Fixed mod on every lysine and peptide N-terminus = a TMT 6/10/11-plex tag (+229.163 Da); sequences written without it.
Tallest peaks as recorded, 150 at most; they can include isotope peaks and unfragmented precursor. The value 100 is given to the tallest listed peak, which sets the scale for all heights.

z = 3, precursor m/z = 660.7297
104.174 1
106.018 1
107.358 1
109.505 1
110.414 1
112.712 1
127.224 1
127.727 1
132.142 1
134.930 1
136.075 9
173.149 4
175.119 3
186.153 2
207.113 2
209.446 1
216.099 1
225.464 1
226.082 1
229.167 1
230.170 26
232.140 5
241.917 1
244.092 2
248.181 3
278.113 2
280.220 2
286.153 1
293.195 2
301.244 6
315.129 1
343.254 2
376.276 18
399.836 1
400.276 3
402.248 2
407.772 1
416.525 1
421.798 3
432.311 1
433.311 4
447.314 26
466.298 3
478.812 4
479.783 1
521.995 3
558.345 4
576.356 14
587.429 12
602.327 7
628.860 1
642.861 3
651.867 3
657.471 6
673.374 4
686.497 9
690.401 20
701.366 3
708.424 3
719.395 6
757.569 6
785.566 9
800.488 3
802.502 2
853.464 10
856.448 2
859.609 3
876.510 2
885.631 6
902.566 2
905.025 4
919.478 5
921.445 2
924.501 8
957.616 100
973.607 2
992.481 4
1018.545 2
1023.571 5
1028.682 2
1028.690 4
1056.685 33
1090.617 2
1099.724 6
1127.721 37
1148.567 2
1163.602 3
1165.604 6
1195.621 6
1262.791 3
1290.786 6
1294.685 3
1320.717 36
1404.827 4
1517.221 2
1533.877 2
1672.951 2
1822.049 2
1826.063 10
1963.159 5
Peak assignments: 376.276 (y1 +K); 447.314 (y2 +A); 576.356 (y3 +E); 690.401 (y4 +N); 853.464 (y5 +Y); 924.501 (y6 +A); 1023.571 (y7 +V); 1195.621 (y9 +GD); 1294.685 (y10 +V); 587.429 (b1 +K); 686.497 (b2 +V); 785.566 (b3 +V); 421.798 (b4^2 +G); 957.616 (b5 +D); 1056.685 (b6 +V); 1127.721 (b7 +A); 1290.786 (b8 +Y); 1404.827 (b9 +N); 1533.877 (b10 +E); 558.345 (y3-H2O); 673.374 (y4-NH3); 757.569 (a3); 1028.690 (a6); 1099.724 (a7); 1262.791 (a8); 216.099 (internal NE-CO); 226.082 (internal NE-H2O); 244.092 (internal NE); 278.113 (internal YN); 315.129 (internal NEA); 136.075 (imm(Y)); 230.170 (whole tag)
Interpretation: KVVGDVAYNEAK
Certainty: firm
Modified residues: only the fixed ones | Chemical formula: C81[13C]12H153N18[15N]3O25 | Calculated monoisotopic mass: 1979.1660 Da | Mass error: +0.6 ppm | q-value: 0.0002 | Protein: C-1-tetrahydrofolate synthase, cytoplasmic (MTHFD1, A0A8C0QKM5) | Location: 321-332 | Neutral mass: 1979.167 Da

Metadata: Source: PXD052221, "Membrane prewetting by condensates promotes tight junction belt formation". Sample organism: Canis lupus familiaris. Sample conditions: strain: MDCK-II. The sample was digested using trypsin. Tandem mass spectra were obtained on Orbitrap Fusion Lumos.